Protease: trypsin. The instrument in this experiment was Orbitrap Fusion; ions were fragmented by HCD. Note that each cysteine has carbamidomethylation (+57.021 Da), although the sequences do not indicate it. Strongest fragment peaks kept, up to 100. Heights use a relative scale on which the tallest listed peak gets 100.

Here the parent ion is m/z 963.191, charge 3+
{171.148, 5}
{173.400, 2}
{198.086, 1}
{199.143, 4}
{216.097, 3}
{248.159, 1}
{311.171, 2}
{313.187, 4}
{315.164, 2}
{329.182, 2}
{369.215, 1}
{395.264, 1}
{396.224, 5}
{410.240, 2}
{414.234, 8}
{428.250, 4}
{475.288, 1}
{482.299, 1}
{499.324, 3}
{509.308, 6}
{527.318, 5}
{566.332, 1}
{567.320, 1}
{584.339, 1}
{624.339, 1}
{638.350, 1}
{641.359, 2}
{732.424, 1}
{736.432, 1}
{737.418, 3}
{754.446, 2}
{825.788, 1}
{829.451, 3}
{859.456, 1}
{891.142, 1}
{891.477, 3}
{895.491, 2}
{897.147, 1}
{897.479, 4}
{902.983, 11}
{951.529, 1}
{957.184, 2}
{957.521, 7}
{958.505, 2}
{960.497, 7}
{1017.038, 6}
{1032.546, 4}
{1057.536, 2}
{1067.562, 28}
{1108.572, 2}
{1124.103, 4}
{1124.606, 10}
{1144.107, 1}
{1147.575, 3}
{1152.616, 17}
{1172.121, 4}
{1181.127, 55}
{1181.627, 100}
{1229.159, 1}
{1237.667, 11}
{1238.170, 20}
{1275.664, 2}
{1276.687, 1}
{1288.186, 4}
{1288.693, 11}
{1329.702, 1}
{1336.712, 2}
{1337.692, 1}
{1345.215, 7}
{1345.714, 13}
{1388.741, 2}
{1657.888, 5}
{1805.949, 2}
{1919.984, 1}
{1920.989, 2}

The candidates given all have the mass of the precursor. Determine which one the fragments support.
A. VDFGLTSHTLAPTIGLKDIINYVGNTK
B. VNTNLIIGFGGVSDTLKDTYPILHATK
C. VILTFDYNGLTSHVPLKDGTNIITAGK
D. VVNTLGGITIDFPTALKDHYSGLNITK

D.

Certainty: 0.99
Assignments:
248.159: y2+ +TK
475.288: y4+ +NI
732.424: y7+ +SGL
895.491: y8+ +Y
1032.546: y9+ +H
1147.575: y10+ +D
1275.664: y11+ +K
1388.741: y12+ +L
1657.888: y15+ +PTA
829.451: y15++
902.983: y16++ +F
1919.984: y17+ +D
960.497: y17++
1017.038: y18++ +I
1067.562: y19++ +T
1124.103: y20++ +I
1152.616: y21++ +G
1181.127: y22++ +G
1237.667: y23++ +L
1288.186: y24++ +T
1345.215: y25++ +N
897.147: y25+++
199.143: b2+ +VV
313.187: b3+ +N
414.234: b4+ +T
527.318: b5+ +L
584.339: b6+ +G
641.359: b7+ +G
754.446: b8+ +I
1144.107: y21-NH3++
1172.121: y22-H2O++
1229.159: y23-NH3++
1336.712: y25-NH3++
396.224: b4-H2O+
509.308: b5-H2O+
566.332: b6-H2O+
624.339: b7-NH3+
736.432: b8-H2O+
737.418: b8-NH3+
171.148: a2+
499.324: a5+
957.184: p-H2O+++
957.521: p-NH3+++
198.086: int NT-H2O
216.097: int NT
311.171: int NTL-H2O
315.164: int VNT
329.182: int NTL
428.250: int VNTL
897.479: y25+++ 13C
1124.606: y20++ 13C
1181.627: y22++ 13C
1238.170: y23++ 13C
1288.693: y24++ 13C
1345.714: y25++ 13C
1920.989: y17+ 13C